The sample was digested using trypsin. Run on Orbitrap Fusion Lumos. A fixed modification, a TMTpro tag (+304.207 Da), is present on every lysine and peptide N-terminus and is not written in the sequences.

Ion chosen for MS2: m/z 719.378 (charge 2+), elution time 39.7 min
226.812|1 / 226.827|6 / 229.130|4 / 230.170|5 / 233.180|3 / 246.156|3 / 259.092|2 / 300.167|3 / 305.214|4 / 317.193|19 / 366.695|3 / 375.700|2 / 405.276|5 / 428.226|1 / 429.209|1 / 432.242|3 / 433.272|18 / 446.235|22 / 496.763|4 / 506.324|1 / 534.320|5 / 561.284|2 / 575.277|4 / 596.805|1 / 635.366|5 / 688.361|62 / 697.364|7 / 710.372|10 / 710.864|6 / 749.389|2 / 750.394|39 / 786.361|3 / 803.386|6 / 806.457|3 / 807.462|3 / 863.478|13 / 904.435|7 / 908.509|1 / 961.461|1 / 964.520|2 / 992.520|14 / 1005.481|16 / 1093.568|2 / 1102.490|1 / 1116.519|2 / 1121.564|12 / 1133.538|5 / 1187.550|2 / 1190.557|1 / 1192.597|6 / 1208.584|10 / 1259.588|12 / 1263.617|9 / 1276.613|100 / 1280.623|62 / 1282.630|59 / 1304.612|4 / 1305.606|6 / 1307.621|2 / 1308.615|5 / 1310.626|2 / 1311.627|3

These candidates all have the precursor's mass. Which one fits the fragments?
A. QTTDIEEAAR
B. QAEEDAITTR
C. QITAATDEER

Option A, QTTDIEEAAR.

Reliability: 0.99
Peaks accounted for: [(246.156, "y2"), (317.193, "y3"), (446.235, "y4"), (575.277, "y5"), (688.361, "y6"), (803.386, "y7"), (904.435, "y8"), (1005.481, "y9"), (433.272, "b1"), (534.320, "b2"), (635.366, "b3"), (750.394, "b4"), (863.478, "b5"), (992.520, "b6"), (1121.564, "b7"), (1192.597, "b8"), (229.130, "y2-NH3"), (300.167, "y3-NH3"), (428.226, "y4-H2O"), (429.209, "y4-NH3"), (786.361, "y7-NH3"), (405.276, "a1"), (506.324, "a2"), (964.520, "a6"), (1093.568, "a7"), (710.372, "p-H2O(2+)"), (710.864, "p-NH3(2+)"), (259.092, "int EE"), (305.214, "whole tag")]